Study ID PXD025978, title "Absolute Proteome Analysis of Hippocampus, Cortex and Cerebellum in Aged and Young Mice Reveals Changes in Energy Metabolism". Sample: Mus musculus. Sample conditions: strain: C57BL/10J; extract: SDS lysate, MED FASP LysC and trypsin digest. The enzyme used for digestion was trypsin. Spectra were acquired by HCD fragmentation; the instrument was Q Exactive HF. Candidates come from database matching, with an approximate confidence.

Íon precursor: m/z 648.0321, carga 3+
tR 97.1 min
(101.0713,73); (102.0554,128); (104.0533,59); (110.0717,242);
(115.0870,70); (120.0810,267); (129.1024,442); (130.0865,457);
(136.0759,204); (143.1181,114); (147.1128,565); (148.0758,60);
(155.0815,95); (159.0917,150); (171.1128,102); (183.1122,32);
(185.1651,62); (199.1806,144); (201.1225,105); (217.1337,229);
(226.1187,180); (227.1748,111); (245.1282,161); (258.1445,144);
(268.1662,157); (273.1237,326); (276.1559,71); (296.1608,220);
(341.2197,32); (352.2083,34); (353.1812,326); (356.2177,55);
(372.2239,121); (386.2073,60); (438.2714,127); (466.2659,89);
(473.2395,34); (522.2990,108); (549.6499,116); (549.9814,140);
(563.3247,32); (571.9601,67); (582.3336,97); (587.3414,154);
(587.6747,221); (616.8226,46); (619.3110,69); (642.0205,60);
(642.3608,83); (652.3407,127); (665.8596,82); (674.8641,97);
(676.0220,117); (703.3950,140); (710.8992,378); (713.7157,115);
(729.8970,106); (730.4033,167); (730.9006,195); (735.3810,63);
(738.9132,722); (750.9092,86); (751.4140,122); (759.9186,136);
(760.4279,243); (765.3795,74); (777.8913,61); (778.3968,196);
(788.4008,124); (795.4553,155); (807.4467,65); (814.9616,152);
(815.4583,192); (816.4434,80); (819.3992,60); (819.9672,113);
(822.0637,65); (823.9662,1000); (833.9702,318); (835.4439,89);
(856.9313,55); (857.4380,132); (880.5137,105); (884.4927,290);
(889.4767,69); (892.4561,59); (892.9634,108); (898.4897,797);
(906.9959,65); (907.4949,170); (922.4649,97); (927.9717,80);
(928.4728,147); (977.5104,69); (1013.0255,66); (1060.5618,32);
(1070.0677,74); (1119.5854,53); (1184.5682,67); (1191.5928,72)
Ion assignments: y_1 = 147.1128, y_2 = 276.1559, y_9^2 = 582.3336, y_11^2 = 703.3950, y_12^2 = 738.9132, y_13^2 = 795.4553, y_14^2 = 823.9662, y_14^3 = 549.6499, y_15^2 = 880.5137, y_15^3 = 587.3414, b_3 = 296.1608, b_4 = 353.1812, b_5 = 466.2659, b_13^2 = 710.8992, b_14^2 = 760.4279, b_15^2 = 833.9702, b_16^2 = 898.4897, y_1-H2O = 129.1024, y_1-NH3 = 130.0865, y_2-H2O = 258.1445, y_5-H2O = 619.3110, y_7-NH3 = 889.4767, y_12-NH3^2 = 730.4033, y_14-H2O^2 = 814.9616, y_14-NH3^2 = 815.4583, a_2 = 155.0815, a_3 = 268.1662, a_5 = 438.2714, p-NH3^3 = 642.3608, int(IG-CO) = 143.1181, int(IG) = 171.1128, imm(Q) = 101.0713, imm(E) = 102.0554, imm(F) = 120.0810, y_14^3 13C = 549.9814, y_15^3 13C = 587.6747, y_12-NH3^2 13C = 730.9006
Likeliest peptide: (pyro)-QAIGIALETRRLDVFEK
Confidence in the match: high
Monoisotopic mass: 1941.0684 Da
Error: +3.1 ppm
Matched intensity: 58%
Backbone bonds with an ion: 10 of 16
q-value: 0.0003
Protein: 26S proteasome non-ATPase regulatory subunit 1 (Psmd1, Q3TXS7)
Observed mass: 1941.074 Da
Residues the ladder does not order: Q1-A2, L7-E8, T9-D13